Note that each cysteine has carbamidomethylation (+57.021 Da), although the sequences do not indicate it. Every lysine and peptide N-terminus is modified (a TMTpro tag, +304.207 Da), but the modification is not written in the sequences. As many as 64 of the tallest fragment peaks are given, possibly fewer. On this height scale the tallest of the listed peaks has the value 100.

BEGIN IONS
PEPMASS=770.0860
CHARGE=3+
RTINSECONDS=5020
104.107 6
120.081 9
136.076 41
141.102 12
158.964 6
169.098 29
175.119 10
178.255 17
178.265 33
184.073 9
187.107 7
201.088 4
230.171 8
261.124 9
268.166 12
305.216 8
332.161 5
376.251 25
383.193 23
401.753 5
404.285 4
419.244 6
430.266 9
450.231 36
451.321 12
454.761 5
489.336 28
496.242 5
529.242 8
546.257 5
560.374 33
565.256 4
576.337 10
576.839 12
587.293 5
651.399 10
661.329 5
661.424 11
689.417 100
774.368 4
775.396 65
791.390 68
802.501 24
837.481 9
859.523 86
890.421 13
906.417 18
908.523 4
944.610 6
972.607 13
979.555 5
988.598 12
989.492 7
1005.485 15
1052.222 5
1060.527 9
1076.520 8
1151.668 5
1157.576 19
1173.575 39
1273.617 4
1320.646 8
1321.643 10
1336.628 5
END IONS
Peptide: AIAELGIYPAVDP[+15.9949]LDSTSR
Match probability: 65%
Alternatives: AIAELGIYP[+15.9949]AVDPLDSTSR - 5%
Measured neutral mass: 2307.236 Da
Peak identities, assuming the first:
mz,ion
136.076,imm(Y)
141.102,int. PA-CO
169.098,int. PA
175.119,y1
201.088,int. AE
261.124,int. YP
268.166,int. PAV
305.216,tag ion
332.161,int. YPA
376.251,b1
383.193,int. PAVD
450.231,y4
489.336,b2
496.242,int. PAVDP[+15.9949]
560.374,b3
565.256,y5
587.293,y11^2
661.424,a4
689.417,b4
774.368,y7-NH3
791.390,y7
802.501,b5
859.523,b6
906.417,y8
944.610,a7
972.607,b7
1005.485,y9
1076.520,y10
1173.575,y11
1336.628,y12

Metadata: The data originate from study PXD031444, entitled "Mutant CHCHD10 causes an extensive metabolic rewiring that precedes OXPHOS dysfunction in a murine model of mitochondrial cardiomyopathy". This sample is of Mus musculus origin. Sample details: material: heart. The enzyme used for digestion was trypsin. Data were collected with HCD fragmentation on Orbitrap Fusion Lumos.